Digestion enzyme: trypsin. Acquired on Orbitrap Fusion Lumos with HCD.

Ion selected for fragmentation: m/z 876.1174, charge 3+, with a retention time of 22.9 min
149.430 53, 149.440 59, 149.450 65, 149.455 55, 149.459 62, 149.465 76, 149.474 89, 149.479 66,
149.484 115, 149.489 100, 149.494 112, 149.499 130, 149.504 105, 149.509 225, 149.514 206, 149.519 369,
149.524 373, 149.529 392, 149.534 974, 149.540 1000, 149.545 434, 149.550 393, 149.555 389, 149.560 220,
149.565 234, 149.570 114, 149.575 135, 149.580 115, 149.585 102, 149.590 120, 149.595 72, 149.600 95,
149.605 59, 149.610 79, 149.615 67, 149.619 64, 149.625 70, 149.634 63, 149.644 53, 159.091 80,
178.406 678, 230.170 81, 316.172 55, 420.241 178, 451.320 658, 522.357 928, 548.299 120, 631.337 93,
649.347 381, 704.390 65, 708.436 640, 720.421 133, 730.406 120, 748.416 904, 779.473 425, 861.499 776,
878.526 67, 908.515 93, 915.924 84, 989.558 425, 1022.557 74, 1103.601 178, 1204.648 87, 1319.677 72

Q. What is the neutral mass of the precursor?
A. That works out to 2625.330 Da: (m/z − 1.00728) × 3.

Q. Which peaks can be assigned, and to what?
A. 159.091 immonium W | 420.241 b1 | 451.320 y1 | 522.357 y2 | 548.299 b2 | 631.337 b3-H2O | 649.347 b3 | 708.436 y3 | 720.421 a4 | 730.406 b4-H2O | 748.416 b4 | 779.473 y4 | 861.499 b5 | 908.515 y5 | 989.558 b6 | 1022.557 y6 | 1103.601 b7 | 1204.648 b8 | 1319.677 b9

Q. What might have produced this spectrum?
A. (tmtpro)-DQTVIQNTDGNNNEAWAK(tmtpro)
Conf.: confident

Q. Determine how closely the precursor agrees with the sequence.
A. Taking 876.1166 as the calculated m/z, the error equals +0.9 ppm.

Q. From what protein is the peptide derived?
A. Serotransferrin (TF, Q29443, Bos taurus), residues 561 to 578.